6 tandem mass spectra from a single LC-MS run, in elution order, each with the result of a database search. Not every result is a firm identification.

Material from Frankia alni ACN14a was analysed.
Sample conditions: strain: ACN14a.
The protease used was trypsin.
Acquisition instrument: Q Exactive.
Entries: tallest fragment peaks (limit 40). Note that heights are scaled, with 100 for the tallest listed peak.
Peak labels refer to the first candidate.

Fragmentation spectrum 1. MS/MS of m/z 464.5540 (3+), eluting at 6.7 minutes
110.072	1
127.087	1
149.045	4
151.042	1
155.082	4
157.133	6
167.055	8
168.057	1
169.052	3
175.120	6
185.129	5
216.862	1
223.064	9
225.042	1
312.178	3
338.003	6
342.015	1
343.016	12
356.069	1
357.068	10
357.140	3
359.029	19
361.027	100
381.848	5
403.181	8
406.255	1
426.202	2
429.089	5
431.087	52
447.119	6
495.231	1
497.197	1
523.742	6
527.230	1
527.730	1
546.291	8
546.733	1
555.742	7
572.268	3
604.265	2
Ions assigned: y1 +R = 175.120, y2 +H = 312.178, y4 +PH = 546.291, y7^2 +GTM[+15.9949] = 426.202, y9^2 +SD = 527.230, y10^2 +G = 555.742, y11^2 +P = 604.265, y11^3 = 403.181, b2 +IA = 185.129, y9-CH4SO^2 = 495.231, y10-CH4SO^2 = 523.742, y10-H2O^2 = 546.733, y11-CH4SO^2 = 572.268, a2 = 157.133, imm H = 110.072, y9^2 isotope = 527.730
Sequences that fit:
1. IAPGSDGTM[+15.9949]PHHR - 90%

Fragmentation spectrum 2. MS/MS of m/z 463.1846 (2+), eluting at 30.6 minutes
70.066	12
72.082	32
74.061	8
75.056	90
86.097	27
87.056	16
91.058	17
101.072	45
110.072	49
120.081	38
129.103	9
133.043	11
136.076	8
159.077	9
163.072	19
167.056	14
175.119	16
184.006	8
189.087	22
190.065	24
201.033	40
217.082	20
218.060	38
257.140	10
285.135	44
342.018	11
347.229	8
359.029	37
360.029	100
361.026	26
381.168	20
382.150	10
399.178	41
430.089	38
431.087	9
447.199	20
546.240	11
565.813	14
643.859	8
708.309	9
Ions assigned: y2 +SG = 163.072, y4 +HF = 447.199, y6 +NF = 708.309, b2 +GC[+57.0215] = 218.060, b6^2 = 382.150, a2 = 190.065, internal NFH = 399.178, imm N = 87.056, imm H = 110.072, imm F = 120.081, imm C(cam) = 133.043
Sequences that fit:
1. GC[+57.0215]NFHFSG - 90%

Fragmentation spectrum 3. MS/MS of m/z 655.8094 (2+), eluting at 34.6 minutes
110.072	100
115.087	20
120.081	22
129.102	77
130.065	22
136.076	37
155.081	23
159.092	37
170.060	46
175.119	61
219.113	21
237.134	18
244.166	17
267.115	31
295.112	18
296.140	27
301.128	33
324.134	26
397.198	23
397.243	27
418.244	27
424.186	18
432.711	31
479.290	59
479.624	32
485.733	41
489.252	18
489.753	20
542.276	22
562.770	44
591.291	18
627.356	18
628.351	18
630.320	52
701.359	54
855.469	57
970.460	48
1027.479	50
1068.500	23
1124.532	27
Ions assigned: y1 +R = 175.119, y4 +ATA = 418.244, y6 +PD = 630.320, y7 +A = 701.359, y10 +PGD = 970.460, y10^2 = 485.733, y11 +G = 1027.479, y12 +P = 1124.532, y12^2 = 562.770, internal PGPGD = 424.186, imm W = 159.092
Sequences that fit:
1. WPGPGDAPDATAR - 99%

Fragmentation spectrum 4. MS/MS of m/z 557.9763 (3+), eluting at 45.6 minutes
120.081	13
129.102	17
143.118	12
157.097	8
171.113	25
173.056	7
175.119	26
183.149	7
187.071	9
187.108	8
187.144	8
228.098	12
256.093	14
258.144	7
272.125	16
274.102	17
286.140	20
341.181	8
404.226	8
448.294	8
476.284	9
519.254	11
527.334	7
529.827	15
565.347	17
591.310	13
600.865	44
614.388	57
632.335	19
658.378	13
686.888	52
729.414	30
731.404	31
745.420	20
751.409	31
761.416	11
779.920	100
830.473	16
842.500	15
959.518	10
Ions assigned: y1 +R = 175.119, y5 = 527.334, y8^2 +LVR = 448.294, y9^2 +Y = 529.827, y10^2 +A = 565.347, y11^2 +A = 600.865, y12^2 +D = 658.378, y13^2 +G = 686.888, y14^2 +E = 751.409, y15^2 +G = 779.920, b2 +LG = 171.113, a2 = 143.118, internal GD = 173.056, internal GE = 187.071
Sequences that fit:
1. LGEGDAAYLVRPLAAR - 99%

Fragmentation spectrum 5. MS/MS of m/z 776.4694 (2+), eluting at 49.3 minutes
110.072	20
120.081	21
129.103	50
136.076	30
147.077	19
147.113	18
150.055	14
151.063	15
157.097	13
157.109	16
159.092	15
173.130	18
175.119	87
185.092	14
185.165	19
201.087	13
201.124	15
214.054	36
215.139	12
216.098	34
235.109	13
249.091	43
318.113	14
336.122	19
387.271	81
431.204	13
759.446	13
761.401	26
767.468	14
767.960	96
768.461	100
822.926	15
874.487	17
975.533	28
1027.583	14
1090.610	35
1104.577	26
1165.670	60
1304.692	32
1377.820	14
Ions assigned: y1 +R = 175.119, y3 +LV = 387.271, y10 = 1027.583, b12 = 1165.670, b14 +LV = 1377.820, y1-H2O = 157.109, prec-H2O^2 = 767.468, prec-NH3^2 = 767.960, prec-NH3^2 isotope = 768.461
Sequences that fit:
1. RAALILGAGVQDLVR - 60%
Likely co-fragmented peptide: TM[+15.9949]SLETLTLDDAVK (2+, m/z 776.89): y1 = 147.113, b2 = 249.091, b3 = 336.122, y7 = 761.401, y8 = 874.487, y9 = 975.533, y10 = 1104.577, y12 = 1304.692

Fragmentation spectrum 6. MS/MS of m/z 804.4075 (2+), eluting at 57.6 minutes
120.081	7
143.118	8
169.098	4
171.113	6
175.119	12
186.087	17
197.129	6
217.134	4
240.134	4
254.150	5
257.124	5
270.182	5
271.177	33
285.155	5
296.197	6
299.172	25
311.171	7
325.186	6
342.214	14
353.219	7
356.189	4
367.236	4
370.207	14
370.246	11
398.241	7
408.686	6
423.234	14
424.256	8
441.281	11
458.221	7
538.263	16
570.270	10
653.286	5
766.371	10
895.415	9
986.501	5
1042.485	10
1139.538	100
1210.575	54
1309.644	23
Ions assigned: y1 +R = 175.119, y3 +FT = 423.234, y4 +D = 538.263, y5 +D = 653.286, y6 +L = 766.371, y7 +E = 895.415, y8 +F = 1042.485, y9 +P = 1139.538, y9^2 = 570.270, y10 +A = 1210.575, y11 +V = 1309.644, b3 +GAG = 186.087, b4 +L = 299.172, b5 +V = 398.241, a4 = 271.177, a5 = 370.246, internal GL-CO = 143.118, internal AP = 169.098, internal GL = 171.113, internal GLV = 270.182, imm F = 120.081
Sequences that fit:
1. GAGLVAPFELDDFTR - 99%